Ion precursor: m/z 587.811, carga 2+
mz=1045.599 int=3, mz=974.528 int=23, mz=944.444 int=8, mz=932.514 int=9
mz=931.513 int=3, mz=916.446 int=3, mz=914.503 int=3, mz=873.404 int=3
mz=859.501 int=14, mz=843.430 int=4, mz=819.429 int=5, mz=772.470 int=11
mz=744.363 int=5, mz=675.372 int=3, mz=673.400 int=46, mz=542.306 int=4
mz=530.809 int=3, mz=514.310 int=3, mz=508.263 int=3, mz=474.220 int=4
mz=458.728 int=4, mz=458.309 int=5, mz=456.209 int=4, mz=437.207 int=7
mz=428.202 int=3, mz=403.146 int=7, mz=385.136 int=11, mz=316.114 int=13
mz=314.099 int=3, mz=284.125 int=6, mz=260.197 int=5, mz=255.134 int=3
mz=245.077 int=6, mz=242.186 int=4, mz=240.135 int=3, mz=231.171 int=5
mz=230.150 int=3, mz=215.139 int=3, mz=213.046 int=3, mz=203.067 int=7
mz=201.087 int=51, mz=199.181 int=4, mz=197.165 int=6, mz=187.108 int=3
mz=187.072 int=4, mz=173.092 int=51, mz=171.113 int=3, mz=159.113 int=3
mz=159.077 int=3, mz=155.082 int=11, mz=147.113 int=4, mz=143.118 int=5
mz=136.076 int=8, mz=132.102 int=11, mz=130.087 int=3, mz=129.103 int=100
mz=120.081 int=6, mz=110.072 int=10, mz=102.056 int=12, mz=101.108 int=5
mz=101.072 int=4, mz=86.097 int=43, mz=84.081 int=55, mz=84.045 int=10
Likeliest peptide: AEDSVSQRAVL [0.99]
Mods: none
Calculated mass: 1173.5990 Da
Bonds covered: 8 of 10
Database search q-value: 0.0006
Precursor neutral mass: 1173.607 Da
Order not shown by the fragments: A1-E2, S6-Q7
Fragment matches:
- 84.045: immonium E-H2O
- 86.097: immonium L/I
- 101.072: immonium Q
- 102.056: immonium E
- 132.102: y1
- 143.118: internal-AV-CO
- 159.113: internal-SV-CO
- 171.113: internal-AV
- 173.092: a2
- 187.108: internal-SV
- 201.087: b2
- 203.067: internal-DS
- 231.171: y2
- 245.077: internal-ED
- 316.114: b3
- 385.136: b4-H2O
- 403.146: b4
- 428.202: b8-H2O^2
- 437.207: b8^2
- 458.309: y4
- 673.400: y6
- 772.470: y7
- 859.501: y8
- 873.404: b8
- 916.446: a9
- 944.444: b9
- 974.528: y9

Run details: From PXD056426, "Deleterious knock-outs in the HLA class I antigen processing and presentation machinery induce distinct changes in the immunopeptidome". Source organism: Homo sapiens. Sample details: strain: HAP1; material: cultured cells; extract: HLA class I immunopeptides (W6/32 immunoprecipitation). Enzyme: none (no digestion step). Setup: Q Exactive HF, HCD.